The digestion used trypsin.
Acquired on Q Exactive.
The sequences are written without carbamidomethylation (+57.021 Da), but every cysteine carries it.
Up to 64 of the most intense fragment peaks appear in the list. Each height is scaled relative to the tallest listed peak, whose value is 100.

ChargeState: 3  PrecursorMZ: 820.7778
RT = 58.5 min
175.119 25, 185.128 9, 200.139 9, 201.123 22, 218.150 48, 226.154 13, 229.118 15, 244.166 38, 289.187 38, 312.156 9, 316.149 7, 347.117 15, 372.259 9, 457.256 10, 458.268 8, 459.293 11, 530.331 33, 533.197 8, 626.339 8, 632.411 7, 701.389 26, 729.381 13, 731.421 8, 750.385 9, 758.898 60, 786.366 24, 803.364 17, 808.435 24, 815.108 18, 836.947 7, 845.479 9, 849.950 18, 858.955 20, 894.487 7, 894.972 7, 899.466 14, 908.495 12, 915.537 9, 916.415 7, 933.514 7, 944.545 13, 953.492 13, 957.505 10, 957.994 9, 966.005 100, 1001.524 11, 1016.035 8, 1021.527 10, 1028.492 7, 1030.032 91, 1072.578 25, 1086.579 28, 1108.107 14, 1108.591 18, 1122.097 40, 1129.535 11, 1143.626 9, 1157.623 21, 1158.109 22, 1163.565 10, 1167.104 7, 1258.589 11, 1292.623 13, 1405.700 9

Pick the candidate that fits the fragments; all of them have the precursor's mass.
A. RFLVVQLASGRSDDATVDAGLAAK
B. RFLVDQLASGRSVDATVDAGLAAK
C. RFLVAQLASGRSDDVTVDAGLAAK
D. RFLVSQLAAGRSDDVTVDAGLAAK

D.

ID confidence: 99%
Matched peaks: 218.150 = y2; 289.187 = y3; 459.293 = y5; 530.331 = y6; 845.479 = y9; 944.545 = y10; 731.421 = b6; 915.537 = b8; 458.268 = b8(2+); 701.389 = b13(2+); 758.898 = b14(2+); 808.435 = b15(2+); 858.955 = b16(2+); 908.495 = b17(2+); 966.005 = b18(2+); 1001.524 = b19(2+); 1030.032 = b20(2+); 1086.579 = b21(2+); 1122.097 = b22(2+); 1157.623 = b23(2+); 200.139 = y2-H2O; 201.123 = y2-NH3; 1143.626 = y23-H2O(2+); 750.385 = b14-NH3(2+); 849.950 = b16-H2O(2+); 957.505 = b18-NH3(2+); 1021.527 = b20-NH3(2+); 815.108 = prec-NH3(3+); 185.128 = internal LA; 316.149 = internal DVT